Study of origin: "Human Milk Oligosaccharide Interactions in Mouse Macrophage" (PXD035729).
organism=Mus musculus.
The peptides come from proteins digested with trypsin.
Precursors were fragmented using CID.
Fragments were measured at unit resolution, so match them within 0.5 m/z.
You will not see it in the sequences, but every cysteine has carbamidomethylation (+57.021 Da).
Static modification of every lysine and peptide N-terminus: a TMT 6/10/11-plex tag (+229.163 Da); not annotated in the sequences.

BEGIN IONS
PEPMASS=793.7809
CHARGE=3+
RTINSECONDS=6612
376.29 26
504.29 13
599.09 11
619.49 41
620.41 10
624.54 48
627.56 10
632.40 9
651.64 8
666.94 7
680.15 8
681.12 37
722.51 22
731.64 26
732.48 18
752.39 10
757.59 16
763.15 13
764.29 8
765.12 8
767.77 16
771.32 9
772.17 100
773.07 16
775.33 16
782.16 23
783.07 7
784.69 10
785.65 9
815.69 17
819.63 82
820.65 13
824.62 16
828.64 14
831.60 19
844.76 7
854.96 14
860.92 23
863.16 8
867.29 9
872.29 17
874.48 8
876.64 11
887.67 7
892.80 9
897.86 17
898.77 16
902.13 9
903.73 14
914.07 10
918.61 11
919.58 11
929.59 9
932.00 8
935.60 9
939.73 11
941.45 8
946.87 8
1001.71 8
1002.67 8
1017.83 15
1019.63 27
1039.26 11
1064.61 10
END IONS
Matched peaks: 376.29 [y1 +K], 504.29 [y2 +Q], 619.49 [y3 +D], 732.48 [y4 +L], 819.63 [y5 +S], 1019.63 [y7 +TV], 775.33 [y13(2+)], 627.56 [b4], 831.60 [b6 +GF], 624.54 [b11(2+)], 681.12 [b12(2+) +I], 824.62 [b15(2+) +TVS], 932.00 [y16-18(2+)], 772.17 [b14-18(2+)], 815.69 [b15-18(2+)], 722.51 [b13-18(2+) or y12-18(2+)], 731.64 [y12(2+) or b13(2+)], 918.61 [y6 or b7], 620.41 [y3 isotope], 820.65 [y5 isotope]
Call: VVAQGFSSANGITVSLDQK (high)
Calculated monoisotopic mass: 2378.3211 Da; Error: -0.1 ppm; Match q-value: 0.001; Protein match: Serum paraoxonase/lactonase 3 (Pon3, Q62087); Neutral mass: 2378.321 Da